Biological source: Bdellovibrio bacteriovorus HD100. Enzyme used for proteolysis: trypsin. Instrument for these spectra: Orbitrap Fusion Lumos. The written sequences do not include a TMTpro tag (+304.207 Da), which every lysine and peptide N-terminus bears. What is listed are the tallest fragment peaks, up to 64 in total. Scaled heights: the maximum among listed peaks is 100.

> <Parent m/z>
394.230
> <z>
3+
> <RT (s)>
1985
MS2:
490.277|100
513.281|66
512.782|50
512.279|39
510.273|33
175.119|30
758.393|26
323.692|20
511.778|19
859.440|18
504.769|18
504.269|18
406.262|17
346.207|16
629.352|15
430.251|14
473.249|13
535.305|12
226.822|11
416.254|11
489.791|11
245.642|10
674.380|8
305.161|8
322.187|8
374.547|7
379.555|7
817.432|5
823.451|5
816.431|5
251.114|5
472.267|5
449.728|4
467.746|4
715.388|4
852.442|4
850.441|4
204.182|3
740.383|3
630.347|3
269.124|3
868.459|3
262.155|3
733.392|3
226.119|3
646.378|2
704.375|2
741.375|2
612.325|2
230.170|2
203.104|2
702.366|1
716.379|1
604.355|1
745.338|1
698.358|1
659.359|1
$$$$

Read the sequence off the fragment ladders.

Since the precursor at m/z 394.230 has charge 3+, its neutral mass is 1179.668 Da.

y ladder as read from the C-terminus, with water plus a proton (19.018) as the base:
y1 175.119: +156.101 = R
y2 322.187: +147.068 = F
y4 490.277: +168.090 = possibly A + P (order not shown)
y5 646.378: +156.101 = R
Step from the final y ion to the whole peptide (MH+): 534.30 = possibly E + T, or M + V, after taking off the terminal +304.21 (order not shown)

From the N-terminus, the b series, with one proton (1.007) as its origin:
b1 406.262: +405.255 = T with the terminal +304.21
b2 535.305: +129.043 = E

These steps get as far as TER[168.090 Da]FR, leaving the gaps open.

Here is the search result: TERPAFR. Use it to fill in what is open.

Gap 168.090 -> PA (168.090)
Peptide mass: 1179.668 Da (calculated).

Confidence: very high
Explained peaks: 175.12 [y1 +R]; 322.19 [y2 +F]; 490.28 [y4 +PA]; 245.64 [y4^2+]; 646.38 [y5 +R]; 323.69 [y5^2+]; 406.26 [b1 +T]; 535.31 [b2 +E]; 346.21 [b3^2+ +R]; 430.25 [b5^2+ +PA]; 305.16 [y2-17]; 472.27 [y4-18]; 473.25 [y4-17]; 629.35 [y5-17]; 758.39 [y6-17]; 674.38 [b3-17]